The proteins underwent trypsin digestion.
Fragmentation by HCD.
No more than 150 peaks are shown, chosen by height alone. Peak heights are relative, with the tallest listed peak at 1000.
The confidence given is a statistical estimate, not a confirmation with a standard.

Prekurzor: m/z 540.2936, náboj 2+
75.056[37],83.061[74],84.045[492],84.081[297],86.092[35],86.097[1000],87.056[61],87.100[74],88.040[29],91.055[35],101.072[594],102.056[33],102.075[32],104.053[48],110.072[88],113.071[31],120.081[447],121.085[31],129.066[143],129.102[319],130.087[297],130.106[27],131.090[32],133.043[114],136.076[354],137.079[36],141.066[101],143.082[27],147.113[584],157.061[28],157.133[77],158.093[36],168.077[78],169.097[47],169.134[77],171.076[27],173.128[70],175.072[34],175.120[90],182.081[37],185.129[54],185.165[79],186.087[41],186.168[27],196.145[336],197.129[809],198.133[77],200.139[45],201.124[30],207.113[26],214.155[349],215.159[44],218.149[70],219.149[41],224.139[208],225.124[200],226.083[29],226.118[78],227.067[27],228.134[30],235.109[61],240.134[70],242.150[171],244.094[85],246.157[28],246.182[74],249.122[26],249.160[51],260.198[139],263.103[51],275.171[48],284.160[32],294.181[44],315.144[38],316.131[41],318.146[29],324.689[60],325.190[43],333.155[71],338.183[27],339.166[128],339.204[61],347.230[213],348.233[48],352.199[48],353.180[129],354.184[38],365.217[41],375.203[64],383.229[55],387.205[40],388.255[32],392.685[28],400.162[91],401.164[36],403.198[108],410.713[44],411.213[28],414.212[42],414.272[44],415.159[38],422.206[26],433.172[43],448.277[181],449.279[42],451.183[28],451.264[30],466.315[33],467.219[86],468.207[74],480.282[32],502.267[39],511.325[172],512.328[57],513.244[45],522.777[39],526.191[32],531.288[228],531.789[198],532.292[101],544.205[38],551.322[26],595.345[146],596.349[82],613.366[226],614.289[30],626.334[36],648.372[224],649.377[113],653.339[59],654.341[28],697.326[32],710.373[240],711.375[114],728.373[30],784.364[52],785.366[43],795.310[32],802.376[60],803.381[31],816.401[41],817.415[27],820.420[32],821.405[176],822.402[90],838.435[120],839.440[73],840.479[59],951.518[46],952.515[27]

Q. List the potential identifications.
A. QLQDFTSLK
Assignment confidence: high, 99%
Runners-up: none in contention

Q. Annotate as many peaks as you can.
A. imm. L/I at 86.097 | a(1) at 101.072 | y(1) at 147.113 | imm. Q-NH3 at 84.045 | imm. F at 120.081 | a(2) at 214.155 | y(1)-H2O at 129.102 | imm. K-NH3 at 84.081 | y(1)-NH3 at 130.087 | y(6) at 710.373 | precursor-H2O++ at 531.288 | y(3) at 347.230 | b(2)-H2O at 224.139 | b(2)-NH3 at 225.124 | precursor-H2O++ 13C at 531.789 | y(4) at 448.277 | y(7)-NH3 at 821.405 | b(2) at 242.150 | y(5) at 595.345 | y(2) at 260.198 | b(3)-NH3 at 353.180 | y(7) at 838.435 | y(6) 13C at 711.375 | precursor-H2O++ 13C2 at 532.292 | y(7)-NH3 13C at 822.402 | internal QD at 244.094 | y(5) 13C at 596.349 | imm. L/I 13C at 87.100 | b(4)-NH3 at 468.207 | y(7) 13C at 839.440 | internal SL-CO at 173.128 | internal DF-CO at 235.109 | b(7)-H2O at 802.376 | internal DF at 263.103 | y(3) 13C at 348.233 | b(3)-H2O at 352.199 | y(8) at 951.518 | a(2) 13C at 215.159 | y(7)-H2O++ at 410.713 | y(4) 13C at 449.279 | b(3)-NH3 13C at 354.184 | y(1)-NH3 13C at 131.090 | y(7)-H2O at 820.420 | a(1) 13C at 102.075 | b(7)-H2O 13C at 803.381 | imm. F 13C at 121.085 | b(5)-H2O at 614.289 | internal SL at 201.124 | imm. D at 88.040 | internal DFTS at 451.183 | y(7)-H2O++ 13C at 411.213 | y(1)-H2O 13C at 130.106 | y(8) 13C at 952.515 | internal FT at 249.122

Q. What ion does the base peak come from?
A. The ion imm. L/I accounts for m/z 86.097: the immonium ion of leucine or isoleucine.

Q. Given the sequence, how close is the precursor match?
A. The expected m/z is 540.2902, making the error +6.3 ppm.